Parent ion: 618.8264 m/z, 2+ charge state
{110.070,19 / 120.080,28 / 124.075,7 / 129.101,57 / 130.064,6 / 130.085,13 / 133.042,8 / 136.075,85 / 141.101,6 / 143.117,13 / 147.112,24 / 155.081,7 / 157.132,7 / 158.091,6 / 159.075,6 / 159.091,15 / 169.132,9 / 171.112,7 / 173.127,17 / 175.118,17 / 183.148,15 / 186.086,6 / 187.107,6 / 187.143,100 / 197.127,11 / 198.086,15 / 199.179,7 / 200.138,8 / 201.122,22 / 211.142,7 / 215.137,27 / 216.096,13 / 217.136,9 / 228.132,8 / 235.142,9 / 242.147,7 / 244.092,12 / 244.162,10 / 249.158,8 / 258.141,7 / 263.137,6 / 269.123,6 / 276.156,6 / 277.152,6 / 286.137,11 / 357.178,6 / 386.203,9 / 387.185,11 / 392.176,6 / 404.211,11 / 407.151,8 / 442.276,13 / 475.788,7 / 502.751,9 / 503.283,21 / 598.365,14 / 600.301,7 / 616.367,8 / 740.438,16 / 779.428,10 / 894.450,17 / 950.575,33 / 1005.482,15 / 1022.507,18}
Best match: TLQDYIVQEK (99%)
Formula: C55H89N13O19; Mass error: -1.2 ppm; Intensity explained: 57%; Bonds covered: 8 of 9; Stretches of unproven order: T1-L2
Peak identities: 129.101 -> y1-H2O; 130.085 -> y1-NH3; 136.075 -> imm Y; 147.112 -> y1; 187.143 -> a2; 197.127 -> b2-H2O; 200.138 -> internal VQ-CO; 215.137 -> b2; 216.096 -> internal QD-CO; 228.132 -> internal VQ; 242.147 -> internal LQ; 244.092 -> internal QD; 249.158 -> internal YI-CO; 258.141 -> y2-H2O; 276.156 -> y2; 277.152 -> internal YI; 386.203 -> y3-H2O; 387.185 -> y3-NH3; 392.176 -> internal DYI; 404.211 -> y3; 407.151 -> internal QDY; 502.751 -> y8-H2O++; 503.283 -> y4; 616.367 -> y5; 779.428 -> y6; 894.450 -> y7; 1005.482 -> y8-NH3; 1022.507 -> y8

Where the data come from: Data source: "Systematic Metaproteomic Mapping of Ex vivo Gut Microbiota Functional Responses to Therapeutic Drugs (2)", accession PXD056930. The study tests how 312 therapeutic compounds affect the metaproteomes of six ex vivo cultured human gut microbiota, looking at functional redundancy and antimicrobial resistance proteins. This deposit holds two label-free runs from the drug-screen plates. Recorded for this sample: organism: human gut metagenome; material: feces (ex vivo cultured gut microbiota). The digesting enzyme was trypsin. MS instrument: Orbitrap Exploris 480 | fragmentation: HCD.